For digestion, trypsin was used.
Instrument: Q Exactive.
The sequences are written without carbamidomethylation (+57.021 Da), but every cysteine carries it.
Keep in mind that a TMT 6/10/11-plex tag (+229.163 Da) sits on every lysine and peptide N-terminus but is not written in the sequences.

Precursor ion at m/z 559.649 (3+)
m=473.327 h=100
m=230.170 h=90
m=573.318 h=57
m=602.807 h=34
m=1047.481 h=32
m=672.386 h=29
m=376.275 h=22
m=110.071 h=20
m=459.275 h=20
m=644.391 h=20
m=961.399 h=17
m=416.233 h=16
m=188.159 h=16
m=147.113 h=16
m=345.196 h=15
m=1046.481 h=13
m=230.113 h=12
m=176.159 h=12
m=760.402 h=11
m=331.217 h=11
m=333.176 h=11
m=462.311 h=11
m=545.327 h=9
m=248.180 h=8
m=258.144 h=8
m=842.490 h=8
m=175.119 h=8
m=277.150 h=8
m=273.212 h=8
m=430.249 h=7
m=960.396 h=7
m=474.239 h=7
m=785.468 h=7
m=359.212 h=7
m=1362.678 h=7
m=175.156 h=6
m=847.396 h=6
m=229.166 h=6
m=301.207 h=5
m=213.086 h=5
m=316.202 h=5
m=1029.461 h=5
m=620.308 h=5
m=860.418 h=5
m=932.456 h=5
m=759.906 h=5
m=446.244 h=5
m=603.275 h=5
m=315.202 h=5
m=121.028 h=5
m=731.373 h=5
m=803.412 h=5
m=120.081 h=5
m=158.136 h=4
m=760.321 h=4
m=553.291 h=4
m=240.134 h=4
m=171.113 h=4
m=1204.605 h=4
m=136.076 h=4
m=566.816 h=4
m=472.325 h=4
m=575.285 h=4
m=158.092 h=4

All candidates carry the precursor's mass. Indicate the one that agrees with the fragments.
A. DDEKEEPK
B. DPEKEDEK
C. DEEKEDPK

Selected: C, DEEKEDPK. The number of matched b and y ions is 5 for A, 2 for B and 7 for C.

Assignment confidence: near certain, 98%
Peak assignments: 230.17 whole tag; 345.20 b1; 376.28 y1; 446.24 a2; 473.33 y2; 474.24 b2; 575.29 a3; 602.81 b6(2+); 603.28 b3; 731.37 int. EKED; 1204.61 b6